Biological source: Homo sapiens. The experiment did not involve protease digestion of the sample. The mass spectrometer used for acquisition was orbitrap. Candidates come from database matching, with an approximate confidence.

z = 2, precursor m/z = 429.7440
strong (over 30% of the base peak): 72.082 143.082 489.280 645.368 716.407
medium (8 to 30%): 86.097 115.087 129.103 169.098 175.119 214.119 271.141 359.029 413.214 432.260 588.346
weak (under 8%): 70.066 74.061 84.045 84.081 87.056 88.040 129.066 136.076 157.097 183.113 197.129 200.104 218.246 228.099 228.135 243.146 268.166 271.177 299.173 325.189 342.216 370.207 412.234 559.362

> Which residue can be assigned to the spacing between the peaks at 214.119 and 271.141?
The interval measures 57.022 and matches glycine (G), residue mass 57.021.

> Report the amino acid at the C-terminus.
Arginine, i.e. R.

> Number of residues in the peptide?
It contains 10 residues.

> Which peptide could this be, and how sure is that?
AAAGVGGSLR - 99%

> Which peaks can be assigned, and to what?
72.082 = immonium V, 86.097 = immonium L/I, 115.087 = a2, 129.066 = int(AG), 129.103 = int(GV-CO), 143.082 = b2, 157.097 = int(GV), 175.119 = y1, 200.104 = int(AAG), 214.119 = b3, 228.135 = int(AGV), 243.146 = a4, 271.141 = b4, 271.177 = y2-NH3, 299.173 = int(AAGV), 342.216 = a5, 370.207 = b5, 432.260 = y4, 489.280 = y5, 588.346 = y6, 645.368 = y7, 716.407 = y8

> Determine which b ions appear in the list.
b2, b3, b4 and b5.

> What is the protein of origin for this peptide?
Leucine zipper putative tumor suppressor 2 (LZTS2, Q9BRK4), residues 563 to 572.

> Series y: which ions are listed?
y1, y4, y5, y6, y7 and y8.

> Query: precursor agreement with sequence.
By calculation the m/z is 429.7432, which means an error of +1.8 ppm.